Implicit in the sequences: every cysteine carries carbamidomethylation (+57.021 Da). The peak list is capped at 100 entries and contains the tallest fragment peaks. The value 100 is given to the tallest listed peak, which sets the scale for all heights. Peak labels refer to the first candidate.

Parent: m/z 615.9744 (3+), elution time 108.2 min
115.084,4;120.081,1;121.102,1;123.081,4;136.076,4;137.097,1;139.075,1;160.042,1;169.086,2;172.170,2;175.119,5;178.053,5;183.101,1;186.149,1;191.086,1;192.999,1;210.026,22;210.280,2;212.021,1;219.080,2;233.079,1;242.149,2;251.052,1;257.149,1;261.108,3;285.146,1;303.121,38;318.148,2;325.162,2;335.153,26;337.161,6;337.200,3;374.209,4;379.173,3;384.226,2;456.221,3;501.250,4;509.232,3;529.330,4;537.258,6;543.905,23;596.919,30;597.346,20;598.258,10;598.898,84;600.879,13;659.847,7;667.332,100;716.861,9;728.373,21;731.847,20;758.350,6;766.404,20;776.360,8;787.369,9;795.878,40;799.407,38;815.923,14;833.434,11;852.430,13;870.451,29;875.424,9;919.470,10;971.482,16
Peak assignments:
| m/z | ion |
|---|---|
| 136.08 | Imm-Y |
| 175.12 | y1 |
| 384.23 | b4 |
| 501.25 | y3 |
| 598.26 | y4-17 |
| 728.37 | y5 |
| 731.85 | y13(2+) |
| 758.35 | b8-18 |
| 776.36 | b8 |
| 787.37 | y14-17(2+) |
| 795.88 | y14(2+) |
| 799.41 | y6 |
| 852.43 | y15(2+) |
| 870.45 | y7 |
| 875.42 | b9 |
| 971.48 | y8 |
First choice: AALQEPGSVTAALNYYR, carrying a sodium ion in place of a proton (+21.982 Da) at an undetermined site
Est. probability: 0.90
Runners-up: none found

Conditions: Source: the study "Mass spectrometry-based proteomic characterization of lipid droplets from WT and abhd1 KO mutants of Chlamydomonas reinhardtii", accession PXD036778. This one is from Chlamydomonas reinhardtii. Sample details: material: isolated lipid droplets; treatment: nitrogen starvation; genotype: wild type. The digest was prepared with trypsin. Source instrument: Q Exactive HF.